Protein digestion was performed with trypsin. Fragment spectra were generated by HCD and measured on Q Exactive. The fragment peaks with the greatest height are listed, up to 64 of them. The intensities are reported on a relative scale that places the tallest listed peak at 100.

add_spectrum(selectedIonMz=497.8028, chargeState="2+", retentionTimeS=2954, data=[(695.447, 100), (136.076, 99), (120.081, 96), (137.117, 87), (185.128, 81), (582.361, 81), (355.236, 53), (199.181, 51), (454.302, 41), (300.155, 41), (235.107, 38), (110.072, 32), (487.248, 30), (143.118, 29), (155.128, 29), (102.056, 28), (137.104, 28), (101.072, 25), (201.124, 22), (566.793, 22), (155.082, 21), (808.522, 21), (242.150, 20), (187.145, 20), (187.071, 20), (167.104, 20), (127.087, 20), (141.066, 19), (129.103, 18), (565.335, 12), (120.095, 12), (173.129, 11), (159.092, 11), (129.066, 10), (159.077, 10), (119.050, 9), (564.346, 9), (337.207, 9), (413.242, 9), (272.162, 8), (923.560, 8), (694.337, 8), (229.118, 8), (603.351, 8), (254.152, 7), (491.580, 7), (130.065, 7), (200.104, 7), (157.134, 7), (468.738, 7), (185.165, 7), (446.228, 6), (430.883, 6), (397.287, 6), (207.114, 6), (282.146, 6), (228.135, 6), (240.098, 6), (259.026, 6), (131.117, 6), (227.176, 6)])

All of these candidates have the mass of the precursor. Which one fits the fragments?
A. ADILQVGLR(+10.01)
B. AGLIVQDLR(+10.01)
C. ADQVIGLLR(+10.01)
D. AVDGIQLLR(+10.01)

ADILQVGLR(+10.01) (A). Matching the b and y ions to the spectrum gives 10 for A, 8 for B, 4 for C and 3 for D.

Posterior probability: 0.99
Labelled peaks: 101.072 -> immonium Q, 159.077 -> a2, 185.128 -> y1, 187.071 -> b2, 272.162 -> a3, 282.146 -> b3-H2O, 300.155 -> b3, 355.236 -> y3, 413.242 -> b4, 454.302 -> y4, 565.335 -> y5-NH3, 582.361 -> y5, 695.447 -> y6, 808.522 -> y7, 923.560 -> y8